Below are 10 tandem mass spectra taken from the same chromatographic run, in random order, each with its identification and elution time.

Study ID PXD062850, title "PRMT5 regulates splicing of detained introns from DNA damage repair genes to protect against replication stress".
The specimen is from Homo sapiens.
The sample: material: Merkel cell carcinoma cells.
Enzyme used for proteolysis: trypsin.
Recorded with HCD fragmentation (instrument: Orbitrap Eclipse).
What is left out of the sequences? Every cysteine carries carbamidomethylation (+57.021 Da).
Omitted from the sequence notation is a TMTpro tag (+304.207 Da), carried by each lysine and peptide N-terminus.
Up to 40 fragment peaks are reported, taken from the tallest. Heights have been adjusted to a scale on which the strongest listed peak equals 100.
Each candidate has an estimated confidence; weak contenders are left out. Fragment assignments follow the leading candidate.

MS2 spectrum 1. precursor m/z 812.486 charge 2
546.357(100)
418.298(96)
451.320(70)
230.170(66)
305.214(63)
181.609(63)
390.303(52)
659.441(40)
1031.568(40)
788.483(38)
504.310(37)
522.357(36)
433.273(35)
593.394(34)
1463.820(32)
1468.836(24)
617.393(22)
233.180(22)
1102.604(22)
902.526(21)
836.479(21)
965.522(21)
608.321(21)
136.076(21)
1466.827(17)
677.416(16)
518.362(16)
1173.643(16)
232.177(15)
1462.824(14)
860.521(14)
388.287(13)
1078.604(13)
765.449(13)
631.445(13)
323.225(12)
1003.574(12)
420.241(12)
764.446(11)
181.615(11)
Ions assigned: 451.320 [y1 +K] | 522.357 [y2 +A] | 593.394 [y3 +A] | 836.479 [y5 +NE] | 965.522 [y6 +E] | 1078.604 [y7 +I] | 418.298 [b1 +L] | 546.357 [b2 +Q] | 659.441 [b3 +I] | 788.483 [b4 +E] | 902.526 [b5 +N] | 1031.568 [b6 +E] | 1102.604 [b7 +A] | 1173.643 [b8 +A] | 390.303 [a1] | 518.362 [a2] | 631.445 [a3] | 1003.574 [a6] | 305.214 [whole tag]
Top hit: LQIENEAAK (confidence 99%)
RT: 24.7 min

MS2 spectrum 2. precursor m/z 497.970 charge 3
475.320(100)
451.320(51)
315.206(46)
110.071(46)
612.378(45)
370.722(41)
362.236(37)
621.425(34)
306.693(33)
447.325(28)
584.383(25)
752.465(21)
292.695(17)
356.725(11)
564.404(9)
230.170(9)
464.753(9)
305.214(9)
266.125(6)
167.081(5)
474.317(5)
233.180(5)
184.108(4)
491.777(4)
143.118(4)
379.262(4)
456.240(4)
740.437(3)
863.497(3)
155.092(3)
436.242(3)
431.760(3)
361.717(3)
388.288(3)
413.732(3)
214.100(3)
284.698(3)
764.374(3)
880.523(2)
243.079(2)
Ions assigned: 451.320 [y1 +K] | 564.404 [y2 +I] | 621.425 [y3 +G] | 752.465 [y4 +M] | 880.523 [y5 +Q] | 362.236 [b1 +G] | 475.320 [b2 +L] | 612.378 [b3 +H] | 306.693 [b3++] | 740.437 [b4 +Q] | 370.722 [b4++] | 436.242 [b5++ +M] | 464.753 [b6++ +G] | 863.497 [y5-NH3] | 361.717 [b4-H2O++] | 456.240 [b6-NH3++] | 447.325 [a2] | 584.383 [a3] | 266.125 [HQ internal] | 110.071 [immonium H] | 305.214 [whole tag]
Top hit: GLHQMGIK (confidence 99%)
RT: 19.5 min

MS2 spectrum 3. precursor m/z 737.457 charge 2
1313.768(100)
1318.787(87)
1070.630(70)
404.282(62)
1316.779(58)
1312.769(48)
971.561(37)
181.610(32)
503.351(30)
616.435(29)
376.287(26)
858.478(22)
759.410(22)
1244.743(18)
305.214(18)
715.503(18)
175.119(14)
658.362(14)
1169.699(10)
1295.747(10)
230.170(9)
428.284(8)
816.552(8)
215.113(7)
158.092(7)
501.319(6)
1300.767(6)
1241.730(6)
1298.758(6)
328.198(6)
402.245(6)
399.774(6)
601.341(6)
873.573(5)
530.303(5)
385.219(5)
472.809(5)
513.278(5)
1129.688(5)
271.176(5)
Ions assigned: 175.119 [y1 +R] | 402.245 [y4 +GLG] | 530.303 [y6 +GA] | 601.341 [y7 +A] | 658.362 [y8 +G] | 759.410 [y9 +T] | 858.478 [y10 +V] | 971.561 [y11 +L] | 1070.630 [y12 +V] | 404.282 [b1 +V] | 503.351 [b2 +V] | 616.435 [b3 +L] | 715.503 [b4 +V] | 816.552 [b5 +T] | 873.573 [b6 +G] | 1129.688 [b10] | 158.092 [y1-NH3] | 215.113 [y2-NH3] | 328.198 [y3-NH3] | 385.219 [y4-NH3] | 513.278 [y6-NH3] | 376.287 [a1] | 305.214 [whole tag]
Top hit: VVLVTGAGAGLGR (confidence 99%)
RT: 37.2 min

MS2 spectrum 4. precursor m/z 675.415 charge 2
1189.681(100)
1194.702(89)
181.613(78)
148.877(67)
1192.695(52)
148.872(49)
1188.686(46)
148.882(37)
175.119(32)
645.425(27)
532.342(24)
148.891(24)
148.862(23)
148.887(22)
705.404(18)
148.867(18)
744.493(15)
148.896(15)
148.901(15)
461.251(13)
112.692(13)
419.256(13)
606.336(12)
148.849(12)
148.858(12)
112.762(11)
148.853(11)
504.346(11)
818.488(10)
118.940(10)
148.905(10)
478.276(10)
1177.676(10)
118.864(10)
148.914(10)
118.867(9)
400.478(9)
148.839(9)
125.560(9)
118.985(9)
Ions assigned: 175.119 [y1 +R] | 478.276 [y4 +FGV] | 606.336 [y5 +Q] | 705.404 [y6 +V] | 818.488 [y7 +I] | 419.256 [b1 +N] | 532.342 [b2 +I] | 645.425 [b3 +I] | 744.493 [b4 +V] | 461.251 [y4-NH3] | 504.346 [a2]
Top hit: NIIVQFGVR (confidence 99%)
RT: 45.7 min

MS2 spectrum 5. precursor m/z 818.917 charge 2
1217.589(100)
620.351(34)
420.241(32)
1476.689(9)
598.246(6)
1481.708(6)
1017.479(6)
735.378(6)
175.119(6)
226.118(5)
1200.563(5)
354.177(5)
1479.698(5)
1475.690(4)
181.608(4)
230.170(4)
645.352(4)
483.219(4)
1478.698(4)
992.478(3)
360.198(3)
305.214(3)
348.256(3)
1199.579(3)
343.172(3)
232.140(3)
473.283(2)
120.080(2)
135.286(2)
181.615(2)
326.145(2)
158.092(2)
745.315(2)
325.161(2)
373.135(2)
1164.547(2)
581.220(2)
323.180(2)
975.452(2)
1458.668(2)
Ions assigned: 175.119 [y1 +R] | 232.140 [y2 +G] | 360.198 [y3 +Q] | 473.283 [y4 +L] | 620.351 [y5 +F] | 735.378 [y6 +D] | 992.478 [y8 +QE] | 1217.589 [y10 +PQ] | 420.241 [b1 +D] | 645.352 [b3 +PQ] | 1017.479 [b6 +QED] | 1164.547 [b7 +F] | 158.092 [y1-NH3] | 343.172 [y3-NH3] | 975.452 [y8-NH3] | 1199.579 [y10-H2O] | 1200.563 [y10-NH3] | 226.118 [PQ internal] | 354.177 [PQQ internal] | 373.135 [QED internal] | 483.219 [PQQE internal] | 598.246 [PQQED internal] | 745.315 [PQQEDF internal] | 120.080 [immonium F] | 305.214 [whole tag]
Top hit: DPQQEDFLQGR (confidence 99%)
RT: 20.5 min

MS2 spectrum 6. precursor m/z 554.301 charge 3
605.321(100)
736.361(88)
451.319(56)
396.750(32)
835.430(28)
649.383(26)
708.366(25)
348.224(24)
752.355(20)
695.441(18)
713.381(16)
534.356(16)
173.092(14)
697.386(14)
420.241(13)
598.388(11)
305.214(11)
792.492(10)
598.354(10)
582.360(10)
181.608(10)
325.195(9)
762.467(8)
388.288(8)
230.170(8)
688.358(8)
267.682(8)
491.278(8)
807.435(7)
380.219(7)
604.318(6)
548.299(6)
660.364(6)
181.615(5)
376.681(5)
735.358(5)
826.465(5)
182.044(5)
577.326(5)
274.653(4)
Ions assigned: 451.319 [y1 +K] | 598.354 [y2 +M[Oxidation]] | 713.381 [y3 +D] | 826.465 [y4 +I] | 420.241 [b1 +D] | 491.278 [b2 +A] | 548.299 [b3 +G] | 605.321 [b4 +G] | 736.361 [b5 +M] | 835.430 [b6 +V] | 534.356 [y2-CH4SO] | 649.383 [y3-CH4SO] | 762.467 [y4-CH4SO] | 577.326 [a4] | 708.366 [a5] | 807.435 [a6] | 305.214 [whole tag]
Top hit: DAGGMVIDM[Oxidation]K (confidence 99%)
RT: 36.6 min

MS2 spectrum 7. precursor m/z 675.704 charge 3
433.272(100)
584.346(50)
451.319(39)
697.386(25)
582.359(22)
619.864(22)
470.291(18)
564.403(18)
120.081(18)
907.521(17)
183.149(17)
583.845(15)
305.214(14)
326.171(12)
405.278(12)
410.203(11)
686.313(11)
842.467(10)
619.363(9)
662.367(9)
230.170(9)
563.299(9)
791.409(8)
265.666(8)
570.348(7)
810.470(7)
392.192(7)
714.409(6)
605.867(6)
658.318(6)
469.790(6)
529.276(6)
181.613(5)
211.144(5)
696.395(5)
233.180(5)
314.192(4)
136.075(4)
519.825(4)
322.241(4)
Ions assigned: 451.319 [y1 +K] | 582.359 [y2 +M] | 697.386 [y3 +D] | 810.470 [y4 +L] | 907.521 [y5 +P] | 433.272 [b1 +Q] | 714.409 [b4 +PPS] | 842.467 [b5 +Q] | 696.395 [b4-H2O] | 405.278 [a1] | 183.149 [PL-CO internal] | 211.144 [PL internal] | 326.171 [PLD internal] | 410.203 [PPSQ internal] | 686.313 [PPSQFE internal] | 120.081 [immonium F] | 305.214 [whole tag]
Top hit: QPPSQFEPLDMK (confidence 99%)
RT: 42.3 min

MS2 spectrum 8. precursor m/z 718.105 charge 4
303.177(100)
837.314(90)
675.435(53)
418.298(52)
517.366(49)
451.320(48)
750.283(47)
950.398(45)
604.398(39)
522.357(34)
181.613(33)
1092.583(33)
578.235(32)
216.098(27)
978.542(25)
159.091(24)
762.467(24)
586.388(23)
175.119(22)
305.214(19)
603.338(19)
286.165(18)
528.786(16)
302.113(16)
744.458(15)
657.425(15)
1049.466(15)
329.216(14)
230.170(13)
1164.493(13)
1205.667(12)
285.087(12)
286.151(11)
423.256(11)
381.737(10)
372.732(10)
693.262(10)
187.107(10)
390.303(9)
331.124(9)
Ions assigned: 175.119 [y1 +R] | 303.177 [y2 +Q] | 578.235 [y4 +CD] | 693.262 [y5 +D] | 750.283 [y6 +G] | 837.314 [y7 +S] | 950.398 [y8 +L] | 1049.466 [y9 +V] | 1164.493 [y10 +D] | 418.298 [b1 +L] | 517.366 [b2 +V] | 604.398 [b3 +S] | 675.435 [b4 +A] | 762.467 [b5 +S] | 978.542 [b7 +TD] | 1092.583 [b8 +N] | 1205.667 [b9 +I] | 286.151 [y2-NH3] | 586.388 [b3-H2O] | 657.425 [b4-H2O] | 744.458 [b5-H2O] | 390.303 [a1] | 187.107 [VS internal] | 216.098 [SQ internal] | 302.113 [WD internal] | 331.124 [TDN internal] | 159.091 [immonium W] | 305.214 [whole tag]
Top hit: LVSASTDNIVSQWDVLSGDCDQR (confidence 99%)
RT: 68.4 min

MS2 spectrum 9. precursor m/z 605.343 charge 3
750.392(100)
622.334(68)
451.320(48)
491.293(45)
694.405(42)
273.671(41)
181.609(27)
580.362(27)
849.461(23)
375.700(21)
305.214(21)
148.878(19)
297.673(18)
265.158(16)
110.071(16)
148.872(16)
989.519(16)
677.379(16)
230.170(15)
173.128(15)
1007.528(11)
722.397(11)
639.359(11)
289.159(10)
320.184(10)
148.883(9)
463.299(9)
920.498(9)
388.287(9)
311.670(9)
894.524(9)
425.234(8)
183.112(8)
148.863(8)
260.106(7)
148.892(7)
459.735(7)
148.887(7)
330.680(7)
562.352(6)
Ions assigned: 451.320 [y1 +K] | 580.362 [y2 +E] | 694.405 [y3 +N] | 894.524 [y5 +SL] | 491.293 [b1 +W] | 622.334 [b2 +M] | 750.392 [b3 +Q] | 849.461 [b4 +V] | 920.498 [b5 +A] | 1007.528 [b6 +S] | 562.352 [y2-H2O] | 677.379 [y3-NH3] | 989.519 [b6-H2O] | 463.299 [a1] | 722.397 [a3] | 260.106 [MQ internal] | 305.214 [whole tag]
Top hit: WMQVASLNEK (confidence 99%)
RT: 47.1 min

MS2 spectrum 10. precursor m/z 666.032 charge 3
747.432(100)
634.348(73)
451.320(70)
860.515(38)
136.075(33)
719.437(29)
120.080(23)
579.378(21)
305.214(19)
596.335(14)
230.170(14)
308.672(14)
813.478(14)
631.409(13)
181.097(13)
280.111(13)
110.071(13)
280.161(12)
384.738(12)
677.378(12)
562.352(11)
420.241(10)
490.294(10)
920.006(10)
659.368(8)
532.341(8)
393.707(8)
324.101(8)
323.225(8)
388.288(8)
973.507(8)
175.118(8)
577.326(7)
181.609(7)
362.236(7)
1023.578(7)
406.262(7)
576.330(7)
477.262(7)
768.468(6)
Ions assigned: 451.320 [y1 +K] | 579.378 [y2 +Q] | 813.478 [y4 +FS] | 973.507 [y5 +C] | 362.236 [b1 +G] | 490.294 [b2 +Q] | 577.326 [b3 +S] | 634.348 [b4 +G] | 747.432 [b5 +I] | 860.515 [b6 +I] | 1023.578 [b7 +Y] | 562.352 [y2-NH3] | 719.437 [a5] | 324.101 [YC internal] | 120.080 [immonium F] | 136.075 [immonium Y] | 305.214 [whole tag]
Top hit: GQSGIIYCFSQK (confidence 99%)
RT: 40.4 min